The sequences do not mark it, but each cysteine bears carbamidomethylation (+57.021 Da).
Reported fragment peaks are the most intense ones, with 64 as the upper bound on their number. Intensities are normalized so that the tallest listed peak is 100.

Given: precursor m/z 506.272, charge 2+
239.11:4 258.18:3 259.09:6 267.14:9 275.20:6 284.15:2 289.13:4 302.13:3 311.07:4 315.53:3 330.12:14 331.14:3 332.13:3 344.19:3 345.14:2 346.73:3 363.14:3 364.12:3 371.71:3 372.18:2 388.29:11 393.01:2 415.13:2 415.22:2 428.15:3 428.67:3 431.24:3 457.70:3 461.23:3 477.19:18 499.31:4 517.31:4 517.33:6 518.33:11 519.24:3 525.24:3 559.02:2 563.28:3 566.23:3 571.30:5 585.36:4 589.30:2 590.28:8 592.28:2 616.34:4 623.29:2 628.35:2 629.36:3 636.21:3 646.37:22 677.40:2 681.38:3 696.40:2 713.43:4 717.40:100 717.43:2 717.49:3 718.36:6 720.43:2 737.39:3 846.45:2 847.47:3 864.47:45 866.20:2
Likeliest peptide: FFAEEIKK (confidence 99%)
Modifications: none | Formula: C49H74N10O13 | Calculated mass: 1010.5437 Da | Intensity explained: 59% | Bonds covered: 6 of 7 | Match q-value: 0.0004 | Termini: one end was not made by the enzyme
Matched peaks:
275.20,y2
388.29,y3
517.33,y4
646.37,y5
717.40,y6
864.47,y7
258.18,y2-NH3
499.31,y4-H2O
628.35,y5-H2O
846.45,y7-H2O
267.14,a2
330.12,AEE internal
477.19,FAEE internal

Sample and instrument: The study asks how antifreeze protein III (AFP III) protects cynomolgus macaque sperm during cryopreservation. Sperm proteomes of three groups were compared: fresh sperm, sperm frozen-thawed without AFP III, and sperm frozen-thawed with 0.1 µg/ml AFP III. Experimental condition: organism: Macaca fascicularis; material: sperm. Digestion enzyme: trypsin. Instrument of acquisition: timsTOF Pro.